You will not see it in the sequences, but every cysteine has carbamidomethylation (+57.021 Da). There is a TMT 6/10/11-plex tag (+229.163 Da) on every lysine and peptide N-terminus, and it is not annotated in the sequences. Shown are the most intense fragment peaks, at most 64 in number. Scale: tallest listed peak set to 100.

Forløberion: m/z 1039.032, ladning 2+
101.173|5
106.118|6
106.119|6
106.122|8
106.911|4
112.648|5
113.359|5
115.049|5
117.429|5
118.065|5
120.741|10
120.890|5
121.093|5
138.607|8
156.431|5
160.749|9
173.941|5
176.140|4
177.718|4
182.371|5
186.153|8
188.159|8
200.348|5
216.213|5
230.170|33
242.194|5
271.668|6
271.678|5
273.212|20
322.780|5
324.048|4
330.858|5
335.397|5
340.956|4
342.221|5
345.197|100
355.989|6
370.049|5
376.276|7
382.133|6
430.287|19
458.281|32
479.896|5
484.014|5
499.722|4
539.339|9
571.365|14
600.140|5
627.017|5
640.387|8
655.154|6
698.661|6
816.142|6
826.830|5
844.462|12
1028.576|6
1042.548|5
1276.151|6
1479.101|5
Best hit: DIITGDEMFADTYK [confident, 99%]
Mods: only the fixed ones; Chemical formula: C87[13C]8H147N17[15N]2O30S; Calculated monoisotopic mass: 2076.0491 Da; Bond coverage: 7 of 13; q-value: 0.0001; Measured neutral mass: 2076.049 Da; Order taken from the database: T4-D6, E7-D11
Fragment annotation:
101.173|5 (unknown)
106.118|6 (unknown)
106.119|6 (unknown)
106.122|8 (unknown)
106.911|4 (unknown)
112.648|5 (unknown)
113.359|5 (unknown)
115.049|5 (unknown)
117.429|5 (unknown)
118.065|5 (unknown)
120.741|10 (unknown)
120.890|5 (unknown)
121.093|5 (unknown)
138.607|8 (unknown)
156.431|5 (unknown)
160.749|9 (unknown)
173.941|5 (unknown)
176.140|4 (unknown)
177.718|4 (unknown)
182.371|5 (unknown)
186.153|8 (unknown)
188.159|8 (unknown)
200.348|5 (unknown)
216.213|5 (unknown)
230.170|33 (cleaved tag)
242.194|5 (unknown)
271.668|6 (unknown)
271.678|5 (unknown)
273.212|20 (unknown)
322.780|5 (unknown)
324.048|4 (unknown)
330.858|5 (unknown)
335.397|5 (unknown)
340.956|4 (unknown)
342.221|5 (unknown)
345.197|100 (b1+)
355.989|6 (unknown)
370.049|5 (unknown)
376.276|7 (y1+)
382.133|6 (unknown)
430.287|19 (a2+)
458.281|32 (b2+)
479.896|5 (unknown)
484.014|5 (unknown)
499.722|4 (unknown)
539.339|9 (y2+)
571.365|14 (b3+)
600.140|5 (unknown)
627.017|5 (unknown)
640.387|8 (y3+)
655.154|6 (unknown)
698.661|6 (unknown)
816.142|6 (unknown)
826.830|5 (unknown)
844.462|12 (b6+)
1028.576|6 (unknown)
1042.548|5 (unknown)
1276.151|6 (unknown)
1479.101|5 (unknown)

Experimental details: Organism: Drosophila melanogaster. Recorded for this sample: material: whole embryos; time: 3-5 h after egg laying (post-MZT); extract: iPOND streptavidin pull-down of EdU-labelled nascent chromatin; multiplexed conditions: EdU pulse and thymidine chase replicates. Proteolytic enzyme: trypsin. Note that fragmentation was by HCD.